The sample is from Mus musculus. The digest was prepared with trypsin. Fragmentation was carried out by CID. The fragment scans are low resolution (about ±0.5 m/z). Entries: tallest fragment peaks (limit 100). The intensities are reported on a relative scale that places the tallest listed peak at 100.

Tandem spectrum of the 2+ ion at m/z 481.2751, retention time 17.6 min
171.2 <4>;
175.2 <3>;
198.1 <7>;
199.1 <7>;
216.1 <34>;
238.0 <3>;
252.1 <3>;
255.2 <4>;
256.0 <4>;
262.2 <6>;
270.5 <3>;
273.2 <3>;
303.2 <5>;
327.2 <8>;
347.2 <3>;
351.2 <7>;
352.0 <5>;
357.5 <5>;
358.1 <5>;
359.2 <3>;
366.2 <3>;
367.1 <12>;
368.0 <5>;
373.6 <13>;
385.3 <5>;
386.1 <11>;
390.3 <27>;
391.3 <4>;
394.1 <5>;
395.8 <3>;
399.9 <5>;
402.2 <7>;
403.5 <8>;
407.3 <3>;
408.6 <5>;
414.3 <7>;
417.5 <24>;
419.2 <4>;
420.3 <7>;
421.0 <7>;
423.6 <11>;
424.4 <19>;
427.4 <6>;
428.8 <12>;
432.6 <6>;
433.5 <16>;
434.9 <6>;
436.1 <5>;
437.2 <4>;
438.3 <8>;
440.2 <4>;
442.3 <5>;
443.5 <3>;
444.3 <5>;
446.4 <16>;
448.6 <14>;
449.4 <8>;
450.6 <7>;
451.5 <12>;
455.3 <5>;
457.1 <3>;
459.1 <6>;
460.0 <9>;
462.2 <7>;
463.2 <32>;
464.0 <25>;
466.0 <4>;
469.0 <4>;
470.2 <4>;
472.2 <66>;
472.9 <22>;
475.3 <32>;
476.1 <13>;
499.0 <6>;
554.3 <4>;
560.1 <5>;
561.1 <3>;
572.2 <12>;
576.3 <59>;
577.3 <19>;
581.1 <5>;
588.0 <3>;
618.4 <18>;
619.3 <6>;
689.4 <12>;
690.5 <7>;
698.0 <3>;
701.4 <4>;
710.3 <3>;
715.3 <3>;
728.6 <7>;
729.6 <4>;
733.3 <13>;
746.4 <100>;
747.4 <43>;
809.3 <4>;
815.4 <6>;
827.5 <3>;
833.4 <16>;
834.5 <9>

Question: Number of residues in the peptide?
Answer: Its length is 9 residues.

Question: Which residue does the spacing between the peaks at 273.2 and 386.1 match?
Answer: Here the gap is 112.9, a match for leucine or isoleucine (L/I) with its residue mass of 113.1.

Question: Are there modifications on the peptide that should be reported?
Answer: No, none.

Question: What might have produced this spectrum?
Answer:
1. SKGLGESRK: 0.99

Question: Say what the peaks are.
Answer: b2-H2O 198.1 | b2 216.1 | b3-H2O 255.2 | b3 273.2 | y2 303.2 | y7++ 373.6 | b4 386.1 | y3 390.3 | y3 isotope 391.3 | parent-H2O++ 472.2 | b6-H2O 554.3 | b6 572.2 | y5 576.3 | y5 isotope 577.3 | y6 689.4 | y7 746.4 | y7 isotope 747.4 | b8 815.4

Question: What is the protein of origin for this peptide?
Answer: Myelin protein P0 (Mpz, P27573), residues 237 to 245.

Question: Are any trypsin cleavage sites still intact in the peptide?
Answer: The enzyme failed to cut after K2 and R8, giving a count of 2.